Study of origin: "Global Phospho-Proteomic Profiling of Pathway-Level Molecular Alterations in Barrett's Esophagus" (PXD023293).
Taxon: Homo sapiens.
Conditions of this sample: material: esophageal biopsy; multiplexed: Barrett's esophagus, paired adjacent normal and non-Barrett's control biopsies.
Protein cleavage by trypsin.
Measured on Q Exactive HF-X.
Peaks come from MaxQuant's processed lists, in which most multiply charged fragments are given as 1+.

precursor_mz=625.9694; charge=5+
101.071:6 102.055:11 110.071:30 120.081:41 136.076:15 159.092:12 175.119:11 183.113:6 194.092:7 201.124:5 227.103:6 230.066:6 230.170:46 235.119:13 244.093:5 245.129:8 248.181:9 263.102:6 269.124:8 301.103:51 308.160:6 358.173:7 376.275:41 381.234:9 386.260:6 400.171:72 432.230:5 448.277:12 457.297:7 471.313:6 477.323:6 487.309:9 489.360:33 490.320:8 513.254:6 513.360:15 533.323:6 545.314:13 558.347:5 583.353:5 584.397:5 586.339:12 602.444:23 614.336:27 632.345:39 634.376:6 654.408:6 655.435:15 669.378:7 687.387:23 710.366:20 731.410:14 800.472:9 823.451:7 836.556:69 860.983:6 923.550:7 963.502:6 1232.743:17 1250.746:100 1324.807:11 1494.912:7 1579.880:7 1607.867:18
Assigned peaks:
376.275: y1
489.360: y2
602.444: y3
836.556: y5
432.230: b2
545.314: b3
632.345: b4
731.410: b5
1607.867: b10
860.983: b11(2+)
614.336: b4-18
1579.880: a10
358.173: internal-TQQ
634.376: internal-EFK[TMT6plex]
101.071: immonium Q
102.055: immonium E
110.071: immonium H
120.081: immonium F
230.170: tag ion
Sequence: [TMT6plex]-DSLSVNEFK[TMT6plex]ELVTQQLPHLLK[TMT6plex], 99%
Mods: a TMT 6/10/11-plex tag on the N-terminus, a TMT 6/10/11-plex tag on K9 and a TMT 6/10/11-plex tag on K21 | Chemical formula: C134[13C]12H240N31[15N]3O40 | Precursor mass error: +0.0 ppm | Intensity explained: 42% | Bond coverage: 10 of 20 | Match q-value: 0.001 | Precursor neutral mass: 3124.811 Da